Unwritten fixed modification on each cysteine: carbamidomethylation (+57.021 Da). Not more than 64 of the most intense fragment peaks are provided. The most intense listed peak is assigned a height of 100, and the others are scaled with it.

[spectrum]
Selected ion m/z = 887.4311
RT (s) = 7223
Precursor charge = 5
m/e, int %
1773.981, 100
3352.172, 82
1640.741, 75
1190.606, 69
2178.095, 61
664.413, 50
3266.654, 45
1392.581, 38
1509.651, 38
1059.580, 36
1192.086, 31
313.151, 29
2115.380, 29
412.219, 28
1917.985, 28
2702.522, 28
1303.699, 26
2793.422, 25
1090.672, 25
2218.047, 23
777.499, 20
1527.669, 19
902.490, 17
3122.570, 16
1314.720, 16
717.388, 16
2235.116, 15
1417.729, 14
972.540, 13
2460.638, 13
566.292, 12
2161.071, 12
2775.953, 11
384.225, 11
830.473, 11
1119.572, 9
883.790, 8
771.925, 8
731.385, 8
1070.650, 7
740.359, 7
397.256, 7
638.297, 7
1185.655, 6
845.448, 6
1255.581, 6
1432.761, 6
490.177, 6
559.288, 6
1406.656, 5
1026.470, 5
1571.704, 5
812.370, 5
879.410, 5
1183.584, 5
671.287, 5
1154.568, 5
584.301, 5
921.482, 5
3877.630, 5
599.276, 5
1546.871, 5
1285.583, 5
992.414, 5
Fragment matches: [(1640.74, "b14"), (2178.10, "y19"), (664.41, "y6"), (1509.65, "b13-H2O"), (313.15, "int(PTN)"), (412.22, "int(PTNV)"), (1917.99, "y17"), (2793.42, "y25"), (777.50, "y7"), (1527.67, "b13"), (1314.72, "y12"), (2235.12, "y20"), (2161.07, "y19-NH3"), (1070.65, "y10"), (397.26, "y3"), (638.30, "b5"), (559.29, "int(PTNVF)"), (812.37, "b14-NH3++"), (671.29, "b11++"), (992.41, "b8")]
Likeliest peptide: AYFQQHGCTFTSVIPTNVFGPYDNFNIEDGHVLPGLIHK
P(correct): 90%
Theoretical neutral mass: 4432.1375 Da
Precursor error: -4.1 ppm
Protein's organism: Rattus norvegicus
Apparently also in the isolation window: EQVNLMSAAISELNVR (2+), giving b5 584.30, y6 717.39, y7 830.47, y10 1059.58, y12 1303.70

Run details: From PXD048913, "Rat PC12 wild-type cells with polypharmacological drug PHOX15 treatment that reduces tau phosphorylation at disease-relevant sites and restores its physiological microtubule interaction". The biological source of the sample is Rattus norvegicus. Digest: trypsin. Tandem mass spectra were obtained on Q Exactive.